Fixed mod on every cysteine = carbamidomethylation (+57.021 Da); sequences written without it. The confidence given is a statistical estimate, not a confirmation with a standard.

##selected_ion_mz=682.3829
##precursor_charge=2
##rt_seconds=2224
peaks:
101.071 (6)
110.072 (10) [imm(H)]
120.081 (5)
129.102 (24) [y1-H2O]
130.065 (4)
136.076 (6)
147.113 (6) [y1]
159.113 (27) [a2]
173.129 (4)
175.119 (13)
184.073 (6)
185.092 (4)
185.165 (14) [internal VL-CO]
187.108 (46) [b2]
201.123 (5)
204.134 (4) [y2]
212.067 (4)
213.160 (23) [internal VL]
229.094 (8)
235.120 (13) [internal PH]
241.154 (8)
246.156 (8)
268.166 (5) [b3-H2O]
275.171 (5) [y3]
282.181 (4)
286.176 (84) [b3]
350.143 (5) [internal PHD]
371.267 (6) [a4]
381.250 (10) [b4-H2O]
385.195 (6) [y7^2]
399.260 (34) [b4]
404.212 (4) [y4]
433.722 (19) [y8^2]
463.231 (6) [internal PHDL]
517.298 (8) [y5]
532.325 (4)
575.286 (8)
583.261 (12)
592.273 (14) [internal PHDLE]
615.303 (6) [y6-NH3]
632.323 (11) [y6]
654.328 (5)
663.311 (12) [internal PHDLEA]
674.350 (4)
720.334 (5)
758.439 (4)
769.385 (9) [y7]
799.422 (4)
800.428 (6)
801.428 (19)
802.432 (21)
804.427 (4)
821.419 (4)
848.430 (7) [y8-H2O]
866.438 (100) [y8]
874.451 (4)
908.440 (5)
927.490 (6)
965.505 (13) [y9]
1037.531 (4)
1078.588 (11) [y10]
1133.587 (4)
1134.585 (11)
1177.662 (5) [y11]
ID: SVVLVPHDLEAGK - high
Mods: none | Formula: C61H102N16O19 | Calculated monoisotopic mass: 1362.7507 Da | Precursor error: +0.4 ppm | Matched intensity: 71% | From protein: Threonine synthase (thrC-like, Q0RB65) | Residues: 172-184 | Species: Frankia alni

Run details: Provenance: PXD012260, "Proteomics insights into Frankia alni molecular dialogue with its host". The biological material was derived from Frankia alni ACN14a. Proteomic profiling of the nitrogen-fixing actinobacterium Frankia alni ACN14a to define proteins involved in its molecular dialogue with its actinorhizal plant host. Conditions of this sample: strain: ACN14a. The enzyme used for digestion was trypsin. The peptides were measured on Q Exactive.